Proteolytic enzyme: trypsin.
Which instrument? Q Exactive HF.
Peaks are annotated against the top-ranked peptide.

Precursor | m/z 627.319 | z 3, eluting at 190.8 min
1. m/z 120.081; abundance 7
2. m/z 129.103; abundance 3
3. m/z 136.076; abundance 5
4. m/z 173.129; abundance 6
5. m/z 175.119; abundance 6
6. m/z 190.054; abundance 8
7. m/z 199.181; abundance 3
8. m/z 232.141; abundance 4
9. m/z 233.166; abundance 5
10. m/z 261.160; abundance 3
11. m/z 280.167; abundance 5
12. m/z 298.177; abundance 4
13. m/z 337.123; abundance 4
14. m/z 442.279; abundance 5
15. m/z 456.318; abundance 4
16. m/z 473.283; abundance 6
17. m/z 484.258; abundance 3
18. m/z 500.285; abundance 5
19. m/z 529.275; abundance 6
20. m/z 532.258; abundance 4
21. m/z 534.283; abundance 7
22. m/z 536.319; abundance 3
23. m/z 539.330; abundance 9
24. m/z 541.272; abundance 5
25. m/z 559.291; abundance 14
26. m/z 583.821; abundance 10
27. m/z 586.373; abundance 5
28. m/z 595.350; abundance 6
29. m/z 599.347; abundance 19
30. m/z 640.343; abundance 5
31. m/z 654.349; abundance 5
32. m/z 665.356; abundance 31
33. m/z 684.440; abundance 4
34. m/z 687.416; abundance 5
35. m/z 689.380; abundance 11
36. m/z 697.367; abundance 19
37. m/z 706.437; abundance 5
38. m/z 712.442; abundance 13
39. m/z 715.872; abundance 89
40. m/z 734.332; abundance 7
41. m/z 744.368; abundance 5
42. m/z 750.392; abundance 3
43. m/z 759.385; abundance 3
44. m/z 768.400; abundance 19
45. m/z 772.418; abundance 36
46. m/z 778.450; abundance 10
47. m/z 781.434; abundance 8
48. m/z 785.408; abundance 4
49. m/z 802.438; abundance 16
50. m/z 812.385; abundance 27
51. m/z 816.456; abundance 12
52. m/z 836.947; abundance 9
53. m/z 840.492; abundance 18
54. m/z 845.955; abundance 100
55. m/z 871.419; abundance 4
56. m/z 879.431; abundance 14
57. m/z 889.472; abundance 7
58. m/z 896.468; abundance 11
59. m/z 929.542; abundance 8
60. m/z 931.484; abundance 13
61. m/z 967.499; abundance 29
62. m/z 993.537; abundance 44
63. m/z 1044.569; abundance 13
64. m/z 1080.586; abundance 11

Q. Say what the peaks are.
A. 120.081 -> imm(F), 136.076 -> imm(Y), 175.119 -> y1, 190.054 -> b1, 232.141 -> y2, 233.166 -> FL-CO internal, 261.160 -> FL internal, 337.123 -> b2, 529.275 -> y5, 534.283 -> y10^2, 583.821 -> y11^2, 665.356 -> y12^2, 715.872 -> y13^2, 772.418 -> y14^2, 812.385 -> y8, 836.947 -> y15-H2O^2, 845.955 -> y15^2

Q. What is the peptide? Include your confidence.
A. [Acetyl]-M[Oxidation]FLTYVVRPGEAPEGR
Confidence in the match: confident, 99%